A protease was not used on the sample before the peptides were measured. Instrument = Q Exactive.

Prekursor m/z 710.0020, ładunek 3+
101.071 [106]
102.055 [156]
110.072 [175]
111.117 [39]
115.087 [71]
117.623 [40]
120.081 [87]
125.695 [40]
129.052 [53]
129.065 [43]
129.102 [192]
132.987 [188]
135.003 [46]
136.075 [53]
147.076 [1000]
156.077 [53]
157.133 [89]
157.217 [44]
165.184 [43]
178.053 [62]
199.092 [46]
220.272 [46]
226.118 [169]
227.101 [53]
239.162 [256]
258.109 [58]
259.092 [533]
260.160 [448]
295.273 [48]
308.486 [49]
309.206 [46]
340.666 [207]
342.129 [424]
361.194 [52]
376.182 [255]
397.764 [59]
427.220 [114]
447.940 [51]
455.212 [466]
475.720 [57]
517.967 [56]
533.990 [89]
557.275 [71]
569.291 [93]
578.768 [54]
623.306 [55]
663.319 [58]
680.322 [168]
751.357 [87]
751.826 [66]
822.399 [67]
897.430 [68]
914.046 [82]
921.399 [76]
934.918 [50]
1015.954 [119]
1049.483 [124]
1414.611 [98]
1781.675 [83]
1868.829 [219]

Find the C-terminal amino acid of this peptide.
The residue is glutamine (Q).

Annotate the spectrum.
y1 +Q 147.08 | y2 +L 260.16 | y8 1049.48 | b2 +PE 227.10 | b3 +D 342.13 | b4 +L 455.21 | b6 +PQ 680.32 | b7 +A 751.36 | b8 +A 822.40 | b16 1868.83 | b16(2+) 934.92 | y1-18 129.07 | a4 427.22 | int. PQ 226.12 | int. EQ 258.11 | Imm-Q 101.07 | Imm-E 102.06

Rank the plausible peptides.
PEDLPQAAEQDEM[+15.9949]RLELQ - 0.99

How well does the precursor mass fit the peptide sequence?
The m/z should be 710.0003 in theory, so the error is +2.4 ppm.

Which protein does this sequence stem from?
Somatostatin (Sst, P60041), residues 70 to 87.

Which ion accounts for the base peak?
m/z 147.076 is identified as y1, representing the last residue (Q), charge 1+.

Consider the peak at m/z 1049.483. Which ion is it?
m/z 1049.483, ion y8, the last 8 residues (DEMRLELQ), charge 1+.